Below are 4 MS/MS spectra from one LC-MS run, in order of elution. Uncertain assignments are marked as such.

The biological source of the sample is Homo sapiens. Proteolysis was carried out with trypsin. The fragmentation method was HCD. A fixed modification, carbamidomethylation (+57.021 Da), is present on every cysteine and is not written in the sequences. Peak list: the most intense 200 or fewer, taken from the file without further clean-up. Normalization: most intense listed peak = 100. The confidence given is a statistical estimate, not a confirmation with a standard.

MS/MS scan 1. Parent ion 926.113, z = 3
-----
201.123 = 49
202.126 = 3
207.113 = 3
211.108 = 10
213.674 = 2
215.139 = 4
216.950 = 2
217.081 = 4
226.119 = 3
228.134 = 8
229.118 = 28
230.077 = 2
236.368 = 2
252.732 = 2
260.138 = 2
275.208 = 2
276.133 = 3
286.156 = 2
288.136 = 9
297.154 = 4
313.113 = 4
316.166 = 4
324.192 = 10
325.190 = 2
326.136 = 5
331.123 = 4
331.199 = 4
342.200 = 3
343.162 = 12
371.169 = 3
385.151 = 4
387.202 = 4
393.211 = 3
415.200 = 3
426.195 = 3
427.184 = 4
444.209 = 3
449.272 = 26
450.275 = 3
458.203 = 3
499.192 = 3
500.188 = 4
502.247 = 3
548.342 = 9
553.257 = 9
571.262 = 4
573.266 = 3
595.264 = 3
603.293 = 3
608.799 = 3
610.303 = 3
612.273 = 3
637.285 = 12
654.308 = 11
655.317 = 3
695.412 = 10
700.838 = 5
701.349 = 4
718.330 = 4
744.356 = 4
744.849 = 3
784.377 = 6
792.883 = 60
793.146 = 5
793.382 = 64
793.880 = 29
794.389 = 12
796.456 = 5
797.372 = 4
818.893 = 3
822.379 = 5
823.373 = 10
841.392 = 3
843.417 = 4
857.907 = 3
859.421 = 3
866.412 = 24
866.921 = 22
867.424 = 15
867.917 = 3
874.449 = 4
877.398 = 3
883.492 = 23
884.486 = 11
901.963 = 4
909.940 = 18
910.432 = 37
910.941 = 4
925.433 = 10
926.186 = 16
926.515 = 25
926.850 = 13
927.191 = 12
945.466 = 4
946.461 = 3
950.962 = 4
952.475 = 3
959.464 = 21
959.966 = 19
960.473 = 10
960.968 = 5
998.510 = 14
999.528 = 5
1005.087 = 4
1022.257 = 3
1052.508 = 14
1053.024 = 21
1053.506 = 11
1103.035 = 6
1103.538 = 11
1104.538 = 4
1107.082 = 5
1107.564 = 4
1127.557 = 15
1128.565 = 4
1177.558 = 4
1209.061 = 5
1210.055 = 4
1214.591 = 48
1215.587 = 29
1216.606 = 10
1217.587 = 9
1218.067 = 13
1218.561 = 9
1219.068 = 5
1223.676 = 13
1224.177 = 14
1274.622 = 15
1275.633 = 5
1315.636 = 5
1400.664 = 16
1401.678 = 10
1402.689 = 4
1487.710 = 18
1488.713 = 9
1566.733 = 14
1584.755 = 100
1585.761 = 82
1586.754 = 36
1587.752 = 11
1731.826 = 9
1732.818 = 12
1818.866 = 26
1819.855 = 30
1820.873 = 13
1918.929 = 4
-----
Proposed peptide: EVLNDTWVSFPSWSEDSTFVSSKK as its M+1 isotope 90%
Matched intensity: 70%
Peak identities:
mz,ion
1584.755,y14
1585.761,y14 13C
793.382,y14^2 13C
792.883,y14^2
201.123,a2
1214.591,y11
1586.754,y14 13C2
1819.855,y16 13C
1215.587,y11 13C
793.880,y14^2 13C2
229.118,b2
449.272,y4
1818.866,y16
866.412,y15^2
883.492,y8
866.921,y15^2 13C
959.464,y17^2
959.966,y17^2 13C
1487.710,y13
909.940,y16^2
1400.664,y12
867.424,y15^2 13C2
1127.557,y10
1566.733,y14-H2O
998.510,y9
1052.508,y18^2
1820.873,y16 13C2
1732.818,y15 13C
343.162,internal-LND
654.308,b6-H2O
1103.538,y19^2 13C
1587.752,y14 13C3
211.108,b2-H2O
1401.678,y12 13C
960.473,y17^2 13C2
695.412,y6
324.192,b3-H2O
1488.713,y13 13C
1731.826,y15
288.136,internal-TW
553.257,b5-H2O
548.342,y5
228.134,internal-LN
784.377,y14-NH3^2
1103.035,y19^2
700.838,y12^2
796.456,y7
1209.061,y21-NH3^2
960.968,y17^2 13C3
1402.689,y12 13C2
950.962,y17-NH3^2
744.356,y13^2
331.123,internal-NDT
313.113,internal-NDT-H2O
217.081,internal-DT
1128.565,y10 13C
387.202,internal-TWV
857.907,y15-NH3^2
450.275,y4 13C
444.209,internal-LNDT
342.200,b3
202.126,a2 13C
371.169,internal-PSW
655.317,b6-H2O 13C
458.203,internal-PSWS
275.208,y2
286.156,internal-WV
260.138,internal-TW-CO
230.077,internal-ND

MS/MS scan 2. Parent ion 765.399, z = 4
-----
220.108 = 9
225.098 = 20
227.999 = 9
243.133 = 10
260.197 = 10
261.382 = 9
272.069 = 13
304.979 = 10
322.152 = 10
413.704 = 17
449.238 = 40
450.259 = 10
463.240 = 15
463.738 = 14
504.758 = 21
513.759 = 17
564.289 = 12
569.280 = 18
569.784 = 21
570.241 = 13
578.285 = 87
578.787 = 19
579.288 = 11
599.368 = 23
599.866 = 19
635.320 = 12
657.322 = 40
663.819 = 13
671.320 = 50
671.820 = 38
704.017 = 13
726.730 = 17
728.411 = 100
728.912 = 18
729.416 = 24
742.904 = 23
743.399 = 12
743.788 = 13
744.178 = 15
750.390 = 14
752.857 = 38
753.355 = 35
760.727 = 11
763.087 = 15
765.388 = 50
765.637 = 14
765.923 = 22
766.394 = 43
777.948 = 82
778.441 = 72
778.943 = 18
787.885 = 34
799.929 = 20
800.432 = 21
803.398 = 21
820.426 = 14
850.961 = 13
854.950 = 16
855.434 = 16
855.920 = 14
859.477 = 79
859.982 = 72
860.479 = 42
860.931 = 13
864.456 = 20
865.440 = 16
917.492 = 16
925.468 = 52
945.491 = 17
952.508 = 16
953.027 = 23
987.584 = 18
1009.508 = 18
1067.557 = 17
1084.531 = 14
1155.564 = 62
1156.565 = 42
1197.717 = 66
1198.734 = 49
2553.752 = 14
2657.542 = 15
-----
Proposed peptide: SHLRQM(ox)GVTEWYVNGSPIDTLREILK 90%
Matched intensity: 57%
Peak identities:
mz,ion
728.411,y13^2
578.285,b10^2
777.948,y14^2
859.477,y15^2
859.982,y15^2 13C
1197.717,y10
1155.564,b10
925.468,b8
671.320,b11^2
860.479,y15^2 13C2
1156.565,b10 13C
752.857,b12^2
671.820,b11^2 13C
753.355,b12^2 13C
729.416,y13^2 13C2
599.368,y10^2
504.758,b9-H2O^2
569.784,b10-H2O^2 13C
225.098,b2
578.787,b10^2 13C
599.866,y10^2 13C
728.912,y13^2 13C
569.280,b10-H2O^2
987.584,y8
945.491,y24^3
413.704,b7^2
513.759,b9^2
1067.557,y18^2
952.508,y16^2
463.240,b8^2
463.738,b8^2 13C
850.961,y15-NH3^2
579.288,b10^2 13C2
260.197,y2
243.133,internal-EI

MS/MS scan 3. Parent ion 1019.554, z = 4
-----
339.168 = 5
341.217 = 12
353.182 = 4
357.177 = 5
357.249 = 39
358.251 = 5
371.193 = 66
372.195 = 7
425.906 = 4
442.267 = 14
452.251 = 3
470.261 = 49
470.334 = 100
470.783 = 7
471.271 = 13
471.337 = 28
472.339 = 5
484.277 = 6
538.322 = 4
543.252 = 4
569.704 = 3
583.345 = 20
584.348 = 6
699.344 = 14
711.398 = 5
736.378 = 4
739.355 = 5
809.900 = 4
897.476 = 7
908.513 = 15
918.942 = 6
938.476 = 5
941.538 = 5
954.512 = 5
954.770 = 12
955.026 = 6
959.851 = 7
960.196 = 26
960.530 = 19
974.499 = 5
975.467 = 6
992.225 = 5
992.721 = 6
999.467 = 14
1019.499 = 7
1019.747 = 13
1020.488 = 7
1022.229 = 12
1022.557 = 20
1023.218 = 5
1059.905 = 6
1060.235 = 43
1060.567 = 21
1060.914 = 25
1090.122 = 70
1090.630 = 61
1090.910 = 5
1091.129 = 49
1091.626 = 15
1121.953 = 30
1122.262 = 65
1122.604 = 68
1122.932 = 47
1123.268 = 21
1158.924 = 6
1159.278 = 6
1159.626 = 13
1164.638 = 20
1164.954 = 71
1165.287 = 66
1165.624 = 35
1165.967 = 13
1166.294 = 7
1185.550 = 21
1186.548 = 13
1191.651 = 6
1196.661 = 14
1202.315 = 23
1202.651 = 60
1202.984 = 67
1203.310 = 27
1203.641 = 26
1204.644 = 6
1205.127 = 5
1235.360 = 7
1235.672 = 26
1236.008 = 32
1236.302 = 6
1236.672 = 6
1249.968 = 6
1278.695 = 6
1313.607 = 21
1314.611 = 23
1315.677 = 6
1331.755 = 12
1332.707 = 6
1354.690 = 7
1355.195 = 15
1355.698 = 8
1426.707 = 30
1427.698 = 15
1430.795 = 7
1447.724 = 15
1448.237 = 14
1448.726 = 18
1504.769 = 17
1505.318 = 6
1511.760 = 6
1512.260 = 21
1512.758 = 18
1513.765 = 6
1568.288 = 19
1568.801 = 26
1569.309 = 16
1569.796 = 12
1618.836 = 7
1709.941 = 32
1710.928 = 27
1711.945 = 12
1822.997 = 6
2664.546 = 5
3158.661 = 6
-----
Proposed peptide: LEQVLQWNWGVSSRPDPPSAAILVVYLDRAQDLPLK as its M+1 isotope 75% / LEQVLQWNWGVSSRPDPPSAAILVVYLDRAQ(deam)DLPLK 10% / LEQVLQWN(deam)WGVSSRPDPPSAAILVVYLDRAQDLPLK 5%
Peak identities (first sequence):
mz,ion
470.334,y4
1090.122,y20^2
1202.984,y32^3 13C2
371.193,b3
1090.630,y20^2 13C
1202.651,y32^3 13C
470.261,b4
1091.129,y20^2 13C2
1060.235,y29^3 13C
357.249,y3
1121.953,y30^3
471.337,y4 13C
1203.310,y32^3 13C3
1202.315,y32^3
1060.567,y29^3 13C2
1164.638,y31^3
583.345,b5
1091.626,y20^2 13C3
442.267,a4
1331.755,y11
341.217,internal-QVL
1430.795,y12
897.476,b7
372.195,b3 13C
1235.360,y33^3
959.851,y27^3
470.783,y8^2
584.348,b5 13C
1059.905,y29^3
711.398,b6
357.177,internal-EQV
358.251,y3 13C
339.168,internal-EQV-H2O
472.339,y4 13C2
353.182,b3-H2O
452.251,b4-H2O

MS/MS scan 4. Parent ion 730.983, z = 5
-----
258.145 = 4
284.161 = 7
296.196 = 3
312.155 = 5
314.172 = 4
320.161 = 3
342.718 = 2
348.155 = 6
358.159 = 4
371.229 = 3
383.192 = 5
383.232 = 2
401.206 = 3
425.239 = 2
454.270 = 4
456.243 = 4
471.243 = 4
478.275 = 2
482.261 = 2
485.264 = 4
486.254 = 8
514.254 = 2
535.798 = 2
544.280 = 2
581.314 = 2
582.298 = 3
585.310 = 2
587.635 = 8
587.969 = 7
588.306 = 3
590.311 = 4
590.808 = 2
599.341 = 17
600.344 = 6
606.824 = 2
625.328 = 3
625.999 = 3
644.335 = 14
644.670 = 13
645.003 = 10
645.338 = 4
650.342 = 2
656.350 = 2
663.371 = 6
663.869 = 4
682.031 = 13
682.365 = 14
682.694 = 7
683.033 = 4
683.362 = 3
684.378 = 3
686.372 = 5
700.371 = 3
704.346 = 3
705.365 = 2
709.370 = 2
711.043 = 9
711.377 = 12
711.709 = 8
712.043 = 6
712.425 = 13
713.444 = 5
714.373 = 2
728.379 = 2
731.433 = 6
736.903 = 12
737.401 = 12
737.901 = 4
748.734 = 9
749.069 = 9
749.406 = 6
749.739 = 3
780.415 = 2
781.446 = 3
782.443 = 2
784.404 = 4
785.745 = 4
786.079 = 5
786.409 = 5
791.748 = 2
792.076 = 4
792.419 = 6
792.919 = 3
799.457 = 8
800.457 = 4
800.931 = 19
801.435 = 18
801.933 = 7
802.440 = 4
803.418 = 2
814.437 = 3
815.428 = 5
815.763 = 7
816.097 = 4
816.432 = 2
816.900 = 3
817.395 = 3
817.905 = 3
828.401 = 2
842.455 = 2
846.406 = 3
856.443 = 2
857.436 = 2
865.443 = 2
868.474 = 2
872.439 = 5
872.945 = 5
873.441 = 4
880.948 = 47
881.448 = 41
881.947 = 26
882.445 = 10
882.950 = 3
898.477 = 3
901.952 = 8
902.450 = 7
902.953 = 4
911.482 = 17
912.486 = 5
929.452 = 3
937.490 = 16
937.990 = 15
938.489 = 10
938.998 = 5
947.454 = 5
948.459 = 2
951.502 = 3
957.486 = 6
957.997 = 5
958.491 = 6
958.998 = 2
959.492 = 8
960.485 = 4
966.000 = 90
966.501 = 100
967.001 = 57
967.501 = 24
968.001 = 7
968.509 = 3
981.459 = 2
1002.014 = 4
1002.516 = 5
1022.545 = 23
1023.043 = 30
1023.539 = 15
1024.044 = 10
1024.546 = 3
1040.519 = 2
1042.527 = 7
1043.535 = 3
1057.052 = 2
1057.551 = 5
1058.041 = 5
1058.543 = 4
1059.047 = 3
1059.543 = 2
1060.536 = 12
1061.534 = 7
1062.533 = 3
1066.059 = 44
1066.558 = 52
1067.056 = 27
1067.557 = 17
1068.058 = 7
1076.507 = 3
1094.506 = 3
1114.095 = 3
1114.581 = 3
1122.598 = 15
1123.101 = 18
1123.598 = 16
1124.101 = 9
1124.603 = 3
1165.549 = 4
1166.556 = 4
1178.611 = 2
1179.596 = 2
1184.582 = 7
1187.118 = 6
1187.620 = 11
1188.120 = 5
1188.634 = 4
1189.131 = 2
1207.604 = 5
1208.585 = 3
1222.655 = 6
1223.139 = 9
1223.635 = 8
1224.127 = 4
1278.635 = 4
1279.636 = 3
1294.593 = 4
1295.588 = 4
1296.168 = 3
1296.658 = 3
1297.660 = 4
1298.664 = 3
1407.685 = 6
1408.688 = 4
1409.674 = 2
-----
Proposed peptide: LKEDILSCTFAELSLGLCQFIQEVRRPNGEK 99%
Matched intensity: 77%
Peak identities:
mz,ion
966.501,y16^2 13C
966.000,y16^2
967.001,y16^2 13C2
1066.558,y18^2 13C
880.948,y14^2
1066.059,y18^2
881.448,y14^2 13C
1023.043,y17^2 13C
1067.056,y18^2 13C2
881.947,y14^2 13C2
967.501,y16^2 13C3
1022.545,y17^2
800.931,y13^2
1123.101,y19^2 13C
801.435,y13^2 13C
1067.557,y18^2 13C3
599.341,b5
1123.598,y19^2 13C2
937.490,y15^2
937.990,y15^2 13C
1122.598,y19^2
1023.539,y17^2 13C2
682.365,y17^3 13C
644.335,y16^3
682.031,y17^3
712.425,b6
644.670,y16^3 13C
736.903,y12^2
1060.536,b9
737.401,y12^2 13C
711.377,y18^3 13C
1187.620,y20^2 13C
882.445,y14^2 13C3
938.489,y15^2 13C2
1024.044,y17^2 13C3
645.003,y16^3 13C2
1124.101,y19^2 13C3
711.043,y18^3
748.734,y19^3
749.069,y19^3 13C
486.254,b4
587.635,y14^3
711.709,y18^3 13C2
959.492,b8
799.457,b7
801.933,y13^2 13C2
1042.527,b9-H2O
1061.534,b9 13C
815.763,y21^3 13C
587.969,y14^3 13C
682.694,y17^3 13C2
1187.118,y20^2
749.406,y19^3 13C2
348.155,internal-FAE
600.344,b5 13C
1407.685,b12
957.486,y16-NH3^2
712.043,y18^3 13C3
663.371,y11^2
938.998,y15^2 13C3
1188.120,y20^2 13C2
815.428,y21^3
1207.604,b10
872.945,y14-NH3^2 13C
1057.551,y18-NH3^2
872.439,y14-NH3^2
683.033,y17^3 13C3
1278.635,b11
816.097,y21^3 13C2
737.901,y12^2 13C2
314.172,internal-AEL
792.076,y20^3 13C
800.457,b7 13C
873.441,y14-NH3^2 13C2
1408.688,b12 13C
258.145,y2-H2O
663.869,y11^2 13C
645.338,y16^3 13C3
802.440,y13^2 13C3
358.159,internal-EDI
471.243,b8-H2O^2
588.306,y14^3 13C2
1043.535,b9-H2O 13C
1114.095,y19-NH3^2
401.206,internal-AELS
1062.533,b9 13C2
371.229,b3
1279.636,b11 13C
704.346,b12^2
749.739,y19^3 13C3
1296.168,y22^2
625.328,y15^3
781.446,b7-H2O
700.371,y6
320.161,internal-TFA
816.432,y21^3 13C3
606.824,y10^2
791.748,y20^3
1178.611,y20-NH3^2
1057.052,y18-H2O^2
782.443,b7-H2O 13C
478.275,y8^2